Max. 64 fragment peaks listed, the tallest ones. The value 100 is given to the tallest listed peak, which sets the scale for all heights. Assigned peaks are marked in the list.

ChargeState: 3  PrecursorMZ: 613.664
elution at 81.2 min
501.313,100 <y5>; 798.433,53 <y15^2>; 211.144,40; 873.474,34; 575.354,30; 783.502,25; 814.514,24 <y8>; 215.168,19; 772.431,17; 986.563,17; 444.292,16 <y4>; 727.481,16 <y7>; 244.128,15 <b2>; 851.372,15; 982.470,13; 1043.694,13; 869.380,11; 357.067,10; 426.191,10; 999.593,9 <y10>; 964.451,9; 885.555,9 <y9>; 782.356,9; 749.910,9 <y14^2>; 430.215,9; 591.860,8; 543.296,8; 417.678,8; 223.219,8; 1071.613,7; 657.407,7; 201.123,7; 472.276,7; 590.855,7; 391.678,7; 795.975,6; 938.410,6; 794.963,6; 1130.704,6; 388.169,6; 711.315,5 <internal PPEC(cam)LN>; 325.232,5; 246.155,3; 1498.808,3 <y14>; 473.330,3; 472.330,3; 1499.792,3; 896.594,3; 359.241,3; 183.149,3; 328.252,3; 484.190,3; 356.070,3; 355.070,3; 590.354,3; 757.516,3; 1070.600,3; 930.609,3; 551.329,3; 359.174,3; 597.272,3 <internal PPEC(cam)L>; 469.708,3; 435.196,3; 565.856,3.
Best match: (carb)-LSPPEC(cam)LNASLLGGVLR
Posterior probability: 99%
Other contenders: none close
Modified residues: carbamylation on the N-terminus and carbamidomethylation on C6 | Chemical formula: C79H135N23O25S | Calculated monoisotopic mass: 1837.9720 Da | Matched intensity: 37% | Backbone bonds with an ion: 8 of 16 | Neutral mass: 1837.970 Da

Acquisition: Species sampled: Homo sapiens. The proteins were cleaved with trypsin. Ion dissociation was performed by HCD.